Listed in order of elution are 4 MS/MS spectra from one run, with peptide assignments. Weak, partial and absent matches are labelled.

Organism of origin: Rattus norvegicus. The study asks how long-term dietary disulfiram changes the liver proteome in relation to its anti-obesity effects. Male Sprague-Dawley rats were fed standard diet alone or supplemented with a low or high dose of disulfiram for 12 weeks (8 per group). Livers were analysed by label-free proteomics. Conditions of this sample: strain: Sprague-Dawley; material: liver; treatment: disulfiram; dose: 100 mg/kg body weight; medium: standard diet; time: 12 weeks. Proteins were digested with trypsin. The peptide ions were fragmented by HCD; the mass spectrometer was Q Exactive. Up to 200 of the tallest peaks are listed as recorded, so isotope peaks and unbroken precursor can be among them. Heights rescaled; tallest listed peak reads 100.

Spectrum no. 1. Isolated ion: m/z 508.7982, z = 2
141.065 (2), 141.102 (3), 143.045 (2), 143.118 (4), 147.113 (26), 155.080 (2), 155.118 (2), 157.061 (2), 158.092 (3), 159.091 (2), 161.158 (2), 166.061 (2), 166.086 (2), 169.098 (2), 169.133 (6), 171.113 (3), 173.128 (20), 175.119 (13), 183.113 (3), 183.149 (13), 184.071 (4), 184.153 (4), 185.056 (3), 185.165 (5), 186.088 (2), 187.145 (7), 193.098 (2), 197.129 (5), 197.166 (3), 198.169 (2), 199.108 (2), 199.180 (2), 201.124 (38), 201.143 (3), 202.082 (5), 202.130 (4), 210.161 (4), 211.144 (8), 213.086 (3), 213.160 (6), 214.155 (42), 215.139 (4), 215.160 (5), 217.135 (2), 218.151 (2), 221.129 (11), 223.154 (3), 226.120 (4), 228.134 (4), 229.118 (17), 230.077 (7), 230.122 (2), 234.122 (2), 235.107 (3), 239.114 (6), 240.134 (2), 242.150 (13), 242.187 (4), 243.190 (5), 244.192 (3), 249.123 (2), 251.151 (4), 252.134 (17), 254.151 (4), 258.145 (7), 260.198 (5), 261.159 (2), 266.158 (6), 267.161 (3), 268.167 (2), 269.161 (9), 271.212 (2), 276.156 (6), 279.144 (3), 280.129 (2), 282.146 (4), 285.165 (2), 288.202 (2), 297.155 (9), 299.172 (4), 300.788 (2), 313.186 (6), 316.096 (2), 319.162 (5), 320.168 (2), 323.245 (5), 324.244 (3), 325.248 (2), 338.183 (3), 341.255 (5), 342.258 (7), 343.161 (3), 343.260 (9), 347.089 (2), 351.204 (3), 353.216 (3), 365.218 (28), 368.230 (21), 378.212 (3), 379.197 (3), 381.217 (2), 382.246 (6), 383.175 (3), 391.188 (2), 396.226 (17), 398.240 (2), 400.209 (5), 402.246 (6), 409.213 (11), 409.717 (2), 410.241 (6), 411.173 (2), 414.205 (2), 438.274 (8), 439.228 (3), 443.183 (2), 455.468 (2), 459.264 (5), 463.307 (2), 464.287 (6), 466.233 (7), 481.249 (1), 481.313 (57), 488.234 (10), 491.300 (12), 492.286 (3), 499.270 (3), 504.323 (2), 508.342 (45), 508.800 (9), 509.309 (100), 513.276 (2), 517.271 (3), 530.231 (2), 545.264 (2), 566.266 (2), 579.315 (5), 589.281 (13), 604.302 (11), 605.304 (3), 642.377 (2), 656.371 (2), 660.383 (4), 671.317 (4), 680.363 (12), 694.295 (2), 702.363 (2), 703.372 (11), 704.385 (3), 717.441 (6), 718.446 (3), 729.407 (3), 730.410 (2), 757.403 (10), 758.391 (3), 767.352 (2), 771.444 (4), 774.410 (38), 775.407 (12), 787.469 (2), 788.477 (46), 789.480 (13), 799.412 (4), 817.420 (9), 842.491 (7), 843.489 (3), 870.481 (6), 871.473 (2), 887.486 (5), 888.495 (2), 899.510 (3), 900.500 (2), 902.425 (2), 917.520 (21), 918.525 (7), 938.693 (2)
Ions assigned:
147.11 y1
201.12 a2
229.12 b2
230.12 b2 M+1
242.19 y2-H2O
260.20 y2
282.15 b3-H2O
285.17 int(AGR)
297.16 b6-NH3++
459.26 y8++
508.80 precursor++
513.28 b5
717.44 y6
718.45 y6 M+1
729.41 a7
730.41 a7 M+1
757.40 b7
771.44 y7-NH3
788.48 y7
789.48 y7 M+1
842.49 a8
843.49 a8 M+1
870.48 b8
899.51 y8-H2O
900.50 y8-NH3
917.52 y8
918.53 y8 M+1
Proposed sequence: VEAGRPFIK
How sure: highly likely
Modifications: none | Monoisotopic mass: 1015.5815 Da | Matched intensity: 21% | Cleavages seen: 6 of 8 | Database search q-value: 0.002 | Species: Rattus norvegicus

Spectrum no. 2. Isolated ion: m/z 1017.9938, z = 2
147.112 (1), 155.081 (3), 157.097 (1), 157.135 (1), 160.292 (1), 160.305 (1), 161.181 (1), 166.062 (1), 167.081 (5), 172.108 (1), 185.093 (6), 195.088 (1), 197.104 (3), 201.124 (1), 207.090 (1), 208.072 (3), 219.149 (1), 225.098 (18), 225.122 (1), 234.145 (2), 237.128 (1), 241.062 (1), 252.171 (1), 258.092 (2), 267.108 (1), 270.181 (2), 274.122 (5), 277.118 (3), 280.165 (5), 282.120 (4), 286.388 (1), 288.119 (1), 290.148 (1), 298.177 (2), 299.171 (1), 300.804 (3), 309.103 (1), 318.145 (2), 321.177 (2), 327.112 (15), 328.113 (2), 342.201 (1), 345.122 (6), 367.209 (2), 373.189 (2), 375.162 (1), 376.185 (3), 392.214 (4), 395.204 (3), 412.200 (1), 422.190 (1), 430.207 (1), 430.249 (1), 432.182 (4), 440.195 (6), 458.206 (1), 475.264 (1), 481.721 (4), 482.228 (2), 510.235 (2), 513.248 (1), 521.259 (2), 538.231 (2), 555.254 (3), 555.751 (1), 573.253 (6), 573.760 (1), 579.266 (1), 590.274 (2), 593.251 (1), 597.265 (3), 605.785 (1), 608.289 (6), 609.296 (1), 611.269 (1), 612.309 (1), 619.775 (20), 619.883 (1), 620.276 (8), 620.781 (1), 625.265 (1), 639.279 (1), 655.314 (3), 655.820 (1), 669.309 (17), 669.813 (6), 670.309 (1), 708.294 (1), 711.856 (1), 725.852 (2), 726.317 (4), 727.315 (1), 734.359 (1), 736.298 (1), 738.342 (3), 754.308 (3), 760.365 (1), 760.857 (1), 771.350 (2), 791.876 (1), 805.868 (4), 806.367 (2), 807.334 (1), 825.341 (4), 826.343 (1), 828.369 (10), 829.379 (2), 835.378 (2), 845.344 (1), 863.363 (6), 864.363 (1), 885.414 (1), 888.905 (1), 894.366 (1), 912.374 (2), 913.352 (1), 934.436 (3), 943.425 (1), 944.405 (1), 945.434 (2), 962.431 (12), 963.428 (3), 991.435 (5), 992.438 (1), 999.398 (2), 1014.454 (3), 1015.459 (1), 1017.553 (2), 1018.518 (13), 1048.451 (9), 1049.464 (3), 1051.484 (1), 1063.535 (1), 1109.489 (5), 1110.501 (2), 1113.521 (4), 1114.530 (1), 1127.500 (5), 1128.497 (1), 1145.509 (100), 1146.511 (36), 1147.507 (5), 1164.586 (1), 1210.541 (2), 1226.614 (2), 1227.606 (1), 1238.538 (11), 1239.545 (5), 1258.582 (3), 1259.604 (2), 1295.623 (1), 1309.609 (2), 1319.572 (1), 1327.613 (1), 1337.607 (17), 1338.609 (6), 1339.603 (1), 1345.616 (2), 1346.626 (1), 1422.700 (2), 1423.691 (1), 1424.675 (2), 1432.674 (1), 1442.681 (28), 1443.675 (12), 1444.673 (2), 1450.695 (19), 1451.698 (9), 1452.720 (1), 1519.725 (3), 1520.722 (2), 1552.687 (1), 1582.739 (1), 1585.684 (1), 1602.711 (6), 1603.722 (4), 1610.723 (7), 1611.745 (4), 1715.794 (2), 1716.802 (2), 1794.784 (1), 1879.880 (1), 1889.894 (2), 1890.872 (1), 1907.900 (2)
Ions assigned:
147.11 y1
157.14 a2
299.17 b3
430.25 y3
573.25 y4-NH3
590.27 y4
612.31 b6
1063.54 y9
1164.59 y10
Proposed sequence: ALNANQEETGGVFLC[+57.0215]PWK as its M+1 isotope
How sure: about even

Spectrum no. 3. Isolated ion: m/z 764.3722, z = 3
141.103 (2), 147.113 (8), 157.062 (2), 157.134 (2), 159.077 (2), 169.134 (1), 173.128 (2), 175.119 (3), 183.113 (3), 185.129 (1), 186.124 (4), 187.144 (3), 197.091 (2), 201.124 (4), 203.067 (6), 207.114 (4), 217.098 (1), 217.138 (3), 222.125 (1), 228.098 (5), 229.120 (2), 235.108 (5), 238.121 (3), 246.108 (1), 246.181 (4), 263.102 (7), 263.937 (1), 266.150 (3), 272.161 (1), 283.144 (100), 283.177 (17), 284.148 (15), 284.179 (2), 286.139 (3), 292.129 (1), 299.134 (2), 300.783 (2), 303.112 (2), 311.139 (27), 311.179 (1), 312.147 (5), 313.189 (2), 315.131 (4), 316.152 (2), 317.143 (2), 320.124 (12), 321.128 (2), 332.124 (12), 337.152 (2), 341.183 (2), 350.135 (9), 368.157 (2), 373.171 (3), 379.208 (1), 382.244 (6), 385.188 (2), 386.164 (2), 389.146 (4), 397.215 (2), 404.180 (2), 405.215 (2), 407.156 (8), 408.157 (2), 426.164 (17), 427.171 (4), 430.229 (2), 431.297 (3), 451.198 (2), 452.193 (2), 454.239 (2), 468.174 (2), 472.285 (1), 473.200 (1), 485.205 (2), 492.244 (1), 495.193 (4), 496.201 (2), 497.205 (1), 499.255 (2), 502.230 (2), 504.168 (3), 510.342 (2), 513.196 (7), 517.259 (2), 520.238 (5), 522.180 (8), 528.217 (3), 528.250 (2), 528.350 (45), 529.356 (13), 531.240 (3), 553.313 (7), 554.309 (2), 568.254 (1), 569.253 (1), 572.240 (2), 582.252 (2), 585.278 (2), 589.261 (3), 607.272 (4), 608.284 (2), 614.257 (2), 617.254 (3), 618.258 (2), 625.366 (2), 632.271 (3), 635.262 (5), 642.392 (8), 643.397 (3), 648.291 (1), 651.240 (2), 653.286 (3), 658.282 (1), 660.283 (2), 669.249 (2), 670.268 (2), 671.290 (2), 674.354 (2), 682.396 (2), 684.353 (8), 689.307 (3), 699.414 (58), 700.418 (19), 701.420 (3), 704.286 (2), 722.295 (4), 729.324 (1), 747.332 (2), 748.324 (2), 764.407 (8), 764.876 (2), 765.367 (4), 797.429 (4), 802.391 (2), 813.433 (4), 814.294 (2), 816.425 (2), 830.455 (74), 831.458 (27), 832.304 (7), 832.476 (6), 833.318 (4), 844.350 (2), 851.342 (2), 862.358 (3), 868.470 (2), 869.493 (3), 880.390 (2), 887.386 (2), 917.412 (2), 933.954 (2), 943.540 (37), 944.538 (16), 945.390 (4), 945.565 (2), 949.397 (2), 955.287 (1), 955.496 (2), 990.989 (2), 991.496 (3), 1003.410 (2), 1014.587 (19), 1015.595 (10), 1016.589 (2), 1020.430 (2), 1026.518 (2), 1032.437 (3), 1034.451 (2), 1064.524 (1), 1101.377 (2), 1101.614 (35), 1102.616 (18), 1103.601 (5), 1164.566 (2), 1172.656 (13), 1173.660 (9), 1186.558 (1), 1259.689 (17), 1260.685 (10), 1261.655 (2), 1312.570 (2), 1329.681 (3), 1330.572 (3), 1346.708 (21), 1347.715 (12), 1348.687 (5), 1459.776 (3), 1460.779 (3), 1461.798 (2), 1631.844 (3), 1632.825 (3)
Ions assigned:
147.11 y1
157.13 int(AI-CO)
159.08 int(SA)
173.13 int(LS-CO)
183.11 int(LS-H2O)
185.13 int(AI)
201.12 int(LS)
203.07 int(DS)
207.11 int(SF-CO)
217.10 int(SF-H2O)
228.10 int(SSA-H2O)
229.12 int(DL)
235.11 int(SF)
246.11 int(SSA)
246.18 y2
263.10 int(FD)
272.16 int(SAI)
283.14 a2
283.18 int(PK[+57.0215])
284.15 a2 M+1
284.18 int(PK[+57.0215]) M+1
286.14 int(GDL)
292.13 int(SFG)
303.11 int(MGN)
311.14 b2
313.19 y5-NH3++
316.15 int(DLS)
317.14 int(SASA)
320.12 int(FGD)
321.13 int(FGD) M+1
332.12 int(FDS-H2O)
350.14 int(FDS)
373.17 int(GDLS)
382.24 int(PK[+57.0215]V)
407.16 int(DSFG)
408.16 int(DSFG) M+1
426.16 b3
427.17 b3 M+1
431.30 y3
454.24 int(GNPK[+57.0215])
485.21 a4
495.19 b4-H2O
496.20 b4-H2O M+1
497.21 int(FDSF)
510.34 y4-H2O
513.20 b4
528.35 y4
529.36 y4 M+1
625.37 y5-NH3
642.39 y5
643.40 y5 M+1
682.40 y6-NH3
699.41 y6
700.42 y6 M+1
701.42 y6 M+2
813.43 y7-NH3
814.29 b7-H2O
816.43 y16++
830.46 y7
831.46 y7 M+1
943.54 y8
944.54 y8 M+1
945.39 b8
990.99 y19++
991.50 y19++ M+1
1014.59 y9
1015.60 y9 M+1
1032.44 b9
1064.52 y20++
1101.61 y10
1102.62 y10 M+1
1172.66 y11
1173.66 y11 M+1
1259.69 y12
1260.69 y12 M+1
1329.68 y13-NH3
1330.57 b13-H2O
1346.71 y13
1347.72 y13 M+1
1631.84 y16
Proposed sequence: YFDSFGDLSSASAIMGNPK[+57.0215]VK
How sure: highly likely
Modifications: carbamidomethylation on K19 | Monoisotopic mass: 2290.0940 Da | Matched intensity: 75% | Cleavages seen: 18 of 20 | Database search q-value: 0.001

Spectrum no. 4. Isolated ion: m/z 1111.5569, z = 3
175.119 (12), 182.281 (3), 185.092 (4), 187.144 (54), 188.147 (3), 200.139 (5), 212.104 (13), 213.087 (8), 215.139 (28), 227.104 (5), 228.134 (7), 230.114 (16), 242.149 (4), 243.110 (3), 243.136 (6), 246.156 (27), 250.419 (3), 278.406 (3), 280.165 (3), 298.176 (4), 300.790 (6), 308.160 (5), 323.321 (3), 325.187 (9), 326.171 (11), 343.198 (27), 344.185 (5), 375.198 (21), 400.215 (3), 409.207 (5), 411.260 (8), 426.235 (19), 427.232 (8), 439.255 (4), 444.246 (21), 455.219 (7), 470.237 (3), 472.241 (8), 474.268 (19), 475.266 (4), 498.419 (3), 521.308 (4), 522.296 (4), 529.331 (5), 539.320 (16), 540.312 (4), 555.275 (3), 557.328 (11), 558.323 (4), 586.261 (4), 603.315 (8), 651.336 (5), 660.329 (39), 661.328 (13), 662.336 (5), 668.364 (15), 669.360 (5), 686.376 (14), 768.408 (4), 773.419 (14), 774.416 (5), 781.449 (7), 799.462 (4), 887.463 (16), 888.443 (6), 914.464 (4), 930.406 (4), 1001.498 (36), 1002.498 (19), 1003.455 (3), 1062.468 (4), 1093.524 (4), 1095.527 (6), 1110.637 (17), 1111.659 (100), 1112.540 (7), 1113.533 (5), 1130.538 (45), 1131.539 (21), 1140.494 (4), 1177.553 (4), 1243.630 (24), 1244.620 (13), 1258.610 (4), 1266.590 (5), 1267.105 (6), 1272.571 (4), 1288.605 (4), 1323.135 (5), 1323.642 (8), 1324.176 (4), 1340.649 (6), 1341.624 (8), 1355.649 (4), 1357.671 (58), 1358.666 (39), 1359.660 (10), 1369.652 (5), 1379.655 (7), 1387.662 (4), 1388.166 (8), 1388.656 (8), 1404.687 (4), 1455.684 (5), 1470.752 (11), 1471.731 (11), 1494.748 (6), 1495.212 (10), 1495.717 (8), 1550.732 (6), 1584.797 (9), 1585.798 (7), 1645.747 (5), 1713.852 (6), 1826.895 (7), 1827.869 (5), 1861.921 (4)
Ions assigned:
175.12 y1
187.14 a2
188.15 a2 M+1
200.14 int(NI-CO)
212.10 int(QT-H2O)
215.14 b2
228.13 int(NI)
230.11 int(QT)
242.15 int(LQ)
243.11 int(NQ)
243.14 int(LE)
246.16 y2
325.19 b3-H2O
326.17 b3-NH3
343.20 b3
344.19 int(TLE)
375.20 y3
426.24 b4-H2O
444.25 b4
470.24 int(NQNI)
472.24 int(QTLE)
474.27 y4
529.33 a5
539.32 b5-H2O
540.31 b5-NH3
557.33 b5
603.32 y5
660.33 y6
661.33 y6 M+1
662.34 y6 M+2
668.36 b6-H2O
686.38 b6
773.42 y7
774.42 y7 M+1
781.45 b7-H2O
799.46 b7
887.46 y8
1001.50 y9
1002.50 y9 M+1
1130.54 y10
1131.54 y10 M+1
1243.63 y11
1266.59 y22++
1323.14 y23++
1323.64 y23++ M+1
1340.65 y12-NH3
1355.65 b24-H2O++
1357.67 y12
1358.67 y12 M+1
1359.66 y12 M+2
1387.66 y24++
1388.17 y24++ M+1
1388.66 y24++ M+2
1470.75 y13
1494.75 y26++
1584.80 y14
1585.80 y14 M+1
1826.90 y16
Proposed sequence: TLQTLEIDLDSM[+15.9949]KNQNINLENNLGEVEAR as its M+2 isotope
How sure: highly likely
Alternatives: TLQTLEIDLDSM[+15.9949]KN[+0.9840]QNINLENNLGEVEAR as its M+1 isotope - less likely
Modifications: oxidation on M12 | Monoisotopic mass: 3329.6409 Da | Matched intensity: 67% | Cleavages seen: 21 of 28 | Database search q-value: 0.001 | Species: Rattus norvegicus